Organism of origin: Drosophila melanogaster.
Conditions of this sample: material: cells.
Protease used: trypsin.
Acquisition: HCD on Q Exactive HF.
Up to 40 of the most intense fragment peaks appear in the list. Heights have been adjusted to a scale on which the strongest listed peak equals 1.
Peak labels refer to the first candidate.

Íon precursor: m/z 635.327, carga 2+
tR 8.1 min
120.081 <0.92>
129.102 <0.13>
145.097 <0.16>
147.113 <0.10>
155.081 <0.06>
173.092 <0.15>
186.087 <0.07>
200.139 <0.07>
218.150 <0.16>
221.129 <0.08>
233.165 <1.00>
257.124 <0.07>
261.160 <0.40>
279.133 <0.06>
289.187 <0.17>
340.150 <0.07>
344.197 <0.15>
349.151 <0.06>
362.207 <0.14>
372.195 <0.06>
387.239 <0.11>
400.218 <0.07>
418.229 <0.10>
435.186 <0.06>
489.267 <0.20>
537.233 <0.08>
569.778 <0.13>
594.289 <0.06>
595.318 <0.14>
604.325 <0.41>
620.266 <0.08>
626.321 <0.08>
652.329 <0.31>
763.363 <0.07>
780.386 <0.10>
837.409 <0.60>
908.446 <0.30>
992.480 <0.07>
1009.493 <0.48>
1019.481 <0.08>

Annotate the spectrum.
147.113 -> y1+, 218.150 -> y2+, 289.187 -> y3+, 418.229 -> y4+, 489.267 -> y5+, 652.329 -> y6+, 780.386 -> y7+, 837.409 -> y8+, 908.446 -> y9+, 1009.493 -> y10+, 261.160 -> b2+, 362.207 -> b3+, 129.102 -> y1-H2O+, 200.139 -> y2-H2O+, 400.218 -> y4-H2O+, 569.778 -> y11-H2O++, 344.197 -> b3-H2O+, 233.165 -> a2+, 626.321 -> precursor-H2O++, 145.097 -> TA-CO internal, 155.081 -> TA-H2O internal, 173.092 -> TA internal, 186.087 -> GQ internal, 257.124 -> AGQ internal, 349.151 -> GQY internal, 435.186 -> YAEA internal, 120.081 -> imm. F

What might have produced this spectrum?
1) LFTAGQYAEAAK (confident)

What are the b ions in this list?
b2 and b3.

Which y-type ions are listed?
y1, y2, y3, y4, y5, y6, y7, y8, y9 and y10.

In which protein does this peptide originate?
Clathrin heavy chain (Chc, P29742), residues 371 to 382.